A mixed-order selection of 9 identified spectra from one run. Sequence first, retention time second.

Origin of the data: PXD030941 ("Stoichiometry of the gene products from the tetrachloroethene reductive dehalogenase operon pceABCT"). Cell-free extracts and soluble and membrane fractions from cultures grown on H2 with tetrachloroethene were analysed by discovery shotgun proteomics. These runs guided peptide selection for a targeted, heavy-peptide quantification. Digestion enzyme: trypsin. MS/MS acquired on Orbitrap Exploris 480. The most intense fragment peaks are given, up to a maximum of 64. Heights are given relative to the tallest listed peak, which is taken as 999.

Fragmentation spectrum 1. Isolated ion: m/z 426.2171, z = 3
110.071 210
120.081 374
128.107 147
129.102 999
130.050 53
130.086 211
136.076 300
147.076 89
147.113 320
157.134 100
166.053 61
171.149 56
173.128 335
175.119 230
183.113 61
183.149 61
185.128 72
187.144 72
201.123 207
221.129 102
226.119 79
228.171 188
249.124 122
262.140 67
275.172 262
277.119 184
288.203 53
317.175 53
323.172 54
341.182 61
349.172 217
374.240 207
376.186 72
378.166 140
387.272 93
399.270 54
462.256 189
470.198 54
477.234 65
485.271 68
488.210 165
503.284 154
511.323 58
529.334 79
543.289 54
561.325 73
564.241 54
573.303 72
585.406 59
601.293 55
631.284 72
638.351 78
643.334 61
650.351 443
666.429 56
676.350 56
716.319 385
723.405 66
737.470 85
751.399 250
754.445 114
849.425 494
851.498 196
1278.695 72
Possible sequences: {"ERDSLDVISDK": "high, 99%"}
What each peak is: 129.102 y1-H2O; 716.319 b6; 147.113 y1; 349.172 y3; 130.086 y1-NH3; 462.256 y4; 488.210 b4; 561.325 y5; 573.303 a5; 262.140 y2; 676.350 y6; 601.293 b5; 470.198 b4-H2O
RT (min): 47.2

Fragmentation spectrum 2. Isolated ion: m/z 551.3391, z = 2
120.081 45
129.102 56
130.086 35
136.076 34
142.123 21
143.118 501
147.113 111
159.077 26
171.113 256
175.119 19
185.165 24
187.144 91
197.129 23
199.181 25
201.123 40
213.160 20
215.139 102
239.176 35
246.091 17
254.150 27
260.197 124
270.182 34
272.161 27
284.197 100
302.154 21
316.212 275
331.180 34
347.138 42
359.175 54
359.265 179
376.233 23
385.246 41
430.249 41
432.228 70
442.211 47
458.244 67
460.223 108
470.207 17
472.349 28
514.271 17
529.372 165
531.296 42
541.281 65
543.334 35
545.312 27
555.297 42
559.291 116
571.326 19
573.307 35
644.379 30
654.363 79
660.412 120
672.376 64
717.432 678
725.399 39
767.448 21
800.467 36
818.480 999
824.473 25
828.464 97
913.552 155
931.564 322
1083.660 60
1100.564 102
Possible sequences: {"GLLTGMGIVLK": "high, 99%"}
What each peak is: 818.480 y8; 717.432 y7; 143.118 a2; 931.564 y9; 171.113 b2; 359.265 y3; 529.372 y5; 913.552 y9-H2O; 260.197 y2; 660.412 y6; 147.113 y1; 215.139 LT internal; 284.197 b3; 187.144 LT-CO internal; 129.102 y1-H2O; 359.175 GMGI internal; 555.297 b6-H2O; 347.138 TGMG internal; 385.246 b4; 725.399 b8-H2O; 800.467 y8-H2O; 573.307 b6; 130.086 y1-NH3; 270.182 GIV internal; 472.349 y4; 254.150 LTG-H2O internal; 545.312 a6; 272.161 LTG internal; 159.077 TG internal; 824.473 b9-H2O; 185.165 IV-CO internal; 197.129 LT-H2O internal; 302.154 MGI internal; 213.160 IV internal; 246.091 GMG internal
RT (min): 69.4

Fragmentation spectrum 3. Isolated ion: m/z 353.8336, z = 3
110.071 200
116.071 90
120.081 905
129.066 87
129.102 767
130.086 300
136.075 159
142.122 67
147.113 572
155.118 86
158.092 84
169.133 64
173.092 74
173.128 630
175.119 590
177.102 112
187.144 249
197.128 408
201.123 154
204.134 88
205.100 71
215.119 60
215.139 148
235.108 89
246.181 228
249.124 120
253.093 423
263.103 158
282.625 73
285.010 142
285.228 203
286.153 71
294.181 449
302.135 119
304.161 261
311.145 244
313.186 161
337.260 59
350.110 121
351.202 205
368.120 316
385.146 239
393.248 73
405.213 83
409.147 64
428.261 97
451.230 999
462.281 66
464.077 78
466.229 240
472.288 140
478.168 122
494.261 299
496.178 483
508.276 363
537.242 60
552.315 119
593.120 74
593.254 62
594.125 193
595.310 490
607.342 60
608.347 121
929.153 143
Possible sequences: {"DHDQIFER": "high, 99%"}
What each peak is: 451.230 y3; 120.081 immonium F; 175.119 y1; 496.178 b4; 253.093 b2; 368.120 b3; 304.161 y2; 110.071 immonium H; 478.168 b4-H2O; 350.110 b3-H2O; 158.092 y1-NH3; 286.153 y2-H2O
RT (min): 43.6

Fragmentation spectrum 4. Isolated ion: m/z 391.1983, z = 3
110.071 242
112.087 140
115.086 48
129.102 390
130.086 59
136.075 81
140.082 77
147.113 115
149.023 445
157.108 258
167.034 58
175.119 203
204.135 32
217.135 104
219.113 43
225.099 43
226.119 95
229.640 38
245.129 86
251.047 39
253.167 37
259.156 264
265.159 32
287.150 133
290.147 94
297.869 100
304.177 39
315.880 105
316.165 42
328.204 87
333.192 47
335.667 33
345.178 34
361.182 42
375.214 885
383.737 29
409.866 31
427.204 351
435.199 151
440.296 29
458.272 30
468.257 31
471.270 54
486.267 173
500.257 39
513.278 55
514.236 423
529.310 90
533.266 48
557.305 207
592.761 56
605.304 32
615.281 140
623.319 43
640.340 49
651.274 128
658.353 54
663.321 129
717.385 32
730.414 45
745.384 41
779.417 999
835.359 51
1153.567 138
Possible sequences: {"IRDTATSHDR": "high, 99%"}
What each peak is: 514.236 y4; 427.204 y3; 157.108 y1-H2O; 110.071 immonium H; 557.305 b5; 175.119 y1; 486.267 b4; 112.087 immonium R-NH3; 615.281 y5; 290.147 y2; 529.310 a5; 658.353 b6; 640.340 b6-H2O; 745.384 b7; 253.167 b2-NH3; 717.385 a7; 468.257 b4-H2O; 458.272 a4
RT (min): 25.8

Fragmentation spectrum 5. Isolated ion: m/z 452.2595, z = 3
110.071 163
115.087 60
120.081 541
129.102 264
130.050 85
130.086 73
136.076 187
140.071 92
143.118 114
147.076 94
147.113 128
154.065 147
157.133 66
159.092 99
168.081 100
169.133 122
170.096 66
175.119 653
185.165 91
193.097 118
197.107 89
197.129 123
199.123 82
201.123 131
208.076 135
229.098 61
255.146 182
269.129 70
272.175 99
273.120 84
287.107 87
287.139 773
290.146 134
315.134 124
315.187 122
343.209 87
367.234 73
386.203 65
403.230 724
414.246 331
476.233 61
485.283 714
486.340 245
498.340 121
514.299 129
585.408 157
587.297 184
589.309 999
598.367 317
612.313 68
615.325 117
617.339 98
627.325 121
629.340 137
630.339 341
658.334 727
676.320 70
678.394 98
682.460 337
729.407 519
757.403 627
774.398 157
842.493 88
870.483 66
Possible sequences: {"RMEIGAVIAAAPR": "high, 99%"}
What each peak is: 658.334 b6; 485.283 y5; 175.119 y1; 757.403 b7; 729.407 a7; 630.339 a6; 414.246 y4; 598.367 y6; 587.297 b5; 255.146 y2-NH3; 272.175 y2; 842.493 a8; 343.209 y3; 870.483 b8
RT (min): 56.8

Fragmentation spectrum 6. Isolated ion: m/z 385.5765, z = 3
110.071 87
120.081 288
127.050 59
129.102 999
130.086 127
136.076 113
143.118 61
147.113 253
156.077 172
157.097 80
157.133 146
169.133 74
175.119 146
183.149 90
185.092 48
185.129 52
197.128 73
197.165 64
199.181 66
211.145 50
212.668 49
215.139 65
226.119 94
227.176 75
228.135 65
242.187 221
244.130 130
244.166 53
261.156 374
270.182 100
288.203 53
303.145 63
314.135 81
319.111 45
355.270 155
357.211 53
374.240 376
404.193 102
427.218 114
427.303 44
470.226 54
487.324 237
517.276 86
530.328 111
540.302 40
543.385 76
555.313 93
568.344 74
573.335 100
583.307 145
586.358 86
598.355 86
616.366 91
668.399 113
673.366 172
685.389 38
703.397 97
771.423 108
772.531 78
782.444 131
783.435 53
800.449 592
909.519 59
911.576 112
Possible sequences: {"IKIPSEILNK": "high, 99%"}
What each peak is: 129.102 y1-H2O; 800.449 y7; 374.240 y3; 261.156 y2; 147.113 y1; 487.324 y4; 242.187 b2; 355.270 b3; 782.444 y7-H2O; 244.130 y2-NH3; 130.086 y1-NH3; 427.218 IPSE internal; 668.399 b6; 270.182 b5(2+); 703.397 y6; 616.366 y5; 183.149 IP-CO internal; 598.355 y5-H2O; 314.135 PSE internal; 157.097 PS-CO internal; 227.176 IL internal; 169.133 b3-H2O(2+); 199.181 IL-CO internal; 228.135 LN internal; 244.166 y4(2+); 357.211 y3-NH3; 211.145 IP internal; 185.092 PS internal; 540.302 PSEIL internal; 685.389 y6-H2O
RT (min): 55.2

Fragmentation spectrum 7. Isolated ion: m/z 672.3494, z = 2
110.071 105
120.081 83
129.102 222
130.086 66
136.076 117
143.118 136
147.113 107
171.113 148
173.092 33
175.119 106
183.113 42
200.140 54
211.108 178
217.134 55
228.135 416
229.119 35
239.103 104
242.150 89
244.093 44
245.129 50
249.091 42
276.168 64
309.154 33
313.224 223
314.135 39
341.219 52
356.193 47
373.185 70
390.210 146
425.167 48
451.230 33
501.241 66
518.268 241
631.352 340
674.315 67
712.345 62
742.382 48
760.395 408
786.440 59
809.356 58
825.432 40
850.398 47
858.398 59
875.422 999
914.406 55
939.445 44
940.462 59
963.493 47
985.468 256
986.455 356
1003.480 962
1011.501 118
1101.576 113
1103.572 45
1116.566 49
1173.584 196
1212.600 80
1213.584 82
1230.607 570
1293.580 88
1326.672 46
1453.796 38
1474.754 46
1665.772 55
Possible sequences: {"IGGLQDELQNTR": "high, 99%"}
What each peak is: 875.422 y7; 1003.480 y8; 1230.607 y11; 228.135 b3; 760.395 y6; 986.455 y8-NH3; 631.352 y5; 985.468 y8-H2O; 518.268 y4; 313.224 a4; 1173.584 y10; 171.113 b2; 390.210 y3; 143.118 a2; 175.119 y1; 242.150 LQ internal; 1213.584 y11-NH3; 1212.600 y11-H2O; 373.185 y3-NH3; 501.241 y4-NH3; 276.168 y2; 858.398 y7-NH3; 200.140 a3; 341.219 b4; 1116.566 y9; 742.382 y6-H2O; 356.193 LQN internal; 244.093 QD internal
RT (min): 52.2

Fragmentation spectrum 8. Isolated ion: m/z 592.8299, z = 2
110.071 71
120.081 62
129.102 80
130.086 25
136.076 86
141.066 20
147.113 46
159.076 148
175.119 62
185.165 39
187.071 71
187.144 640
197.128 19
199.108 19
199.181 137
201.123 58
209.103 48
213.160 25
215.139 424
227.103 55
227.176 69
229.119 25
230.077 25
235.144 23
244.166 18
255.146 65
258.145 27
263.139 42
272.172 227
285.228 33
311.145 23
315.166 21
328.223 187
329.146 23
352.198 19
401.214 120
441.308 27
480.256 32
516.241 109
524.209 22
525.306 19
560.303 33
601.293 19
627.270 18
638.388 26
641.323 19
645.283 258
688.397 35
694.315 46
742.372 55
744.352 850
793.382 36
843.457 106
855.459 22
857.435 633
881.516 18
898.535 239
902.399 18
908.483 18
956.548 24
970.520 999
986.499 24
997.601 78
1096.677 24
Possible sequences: {"TILIVEDEPR": "high, 99%"}
What each peak is: 970.520 y8; 744.352 y6; 187.144 a2; 857.435 y7; 215.139 b2; 645.283 y5; 272.172 y2; 328.223 b3; 199.181 IL-CO internal; 401.214 y3; 516.241 y4; 227.176 IL internal; 255.146 y2-NH3; 175.119 y1; 201.123 VE-CO internal; 227.103 EP internal; 185.165 IV-CO internal; 441.308 b4; 213.160 IV internal; 229.119 VE internal; 199.108 EP-CO internal; 197.128 b2-H2O; 627.270 y5-H2O
RT (min): 56.7

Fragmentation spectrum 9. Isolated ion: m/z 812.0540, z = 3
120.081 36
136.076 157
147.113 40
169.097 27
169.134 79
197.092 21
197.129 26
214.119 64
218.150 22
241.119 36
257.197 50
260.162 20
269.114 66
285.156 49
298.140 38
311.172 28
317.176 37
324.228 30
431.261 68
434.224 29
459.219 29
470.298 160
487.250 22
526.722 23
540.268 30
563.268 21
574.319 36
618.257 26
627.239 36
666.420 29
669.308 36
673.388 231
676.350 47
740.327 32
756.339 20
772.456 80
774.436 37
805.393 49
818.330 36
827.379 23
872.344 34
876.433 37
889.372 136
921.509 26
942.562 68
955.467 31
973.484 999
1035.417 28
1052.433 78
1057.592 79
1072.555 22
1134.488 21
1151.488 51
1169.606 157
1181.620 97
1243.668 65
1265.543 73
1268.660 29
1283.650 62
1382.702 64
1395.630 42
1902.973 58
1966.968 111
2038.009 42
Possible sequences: {"MNDSGLAEAYVNPVPAELEESAK": "high, 99%"}
What each peak is: 973.484 y9; 136.076 immonium Y; 1169.606 y11; 889.372 b9; 169.134 PV-CO internal; 1052.433 b10; 1265.543 b12; 214.119 VN internal; 1382.702 y13; 1283.650 y12; 805.393 y7; 676.350 y6; 147.113 y1; 298.140 PAE internal; 876.433 y8; 818.330 b8; 669.308 PAELEE internal; 872.344 b9-NH3; 955.467 y9-H2O; 540.268 PAELE internal; 434.224 y4; 1035.417 b10-NH3; 311.172 VNP internal; 169.097 PA internal; 618.257 b6; 197.129 PV internal; 218.150 y2; 487.250 y9(2+); 1072.555 y10; 563.268 y5; 1134.488 b11-NH3
RT (min): 65.1